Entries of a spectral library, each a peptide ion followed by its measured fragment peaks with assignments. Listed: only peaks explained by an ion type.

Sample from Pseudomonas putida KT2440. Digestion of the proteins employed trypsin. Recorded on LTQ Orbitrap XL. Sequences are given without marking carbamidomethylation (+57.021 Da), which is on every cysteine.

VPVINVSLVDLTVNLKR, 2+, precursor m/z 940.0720
169.133 11 a(2)
175.119 5 y(1)
197.128 51 b(2)
296.197 39 b(3)
310.212 19 int PVI
409.279 11 b(4)
523.322 44 b(5)
622.393 19 b(6)
843.539 16 y(7)
890.535 13 y(16)++
958.560 29 y(8)
1057.633 35 y(9)
1170.717 16 y(10)
1257.753 100 y(11)
1356.827 20 y(12)
1470.851 55 y(13)
Estimated confidence: almost certain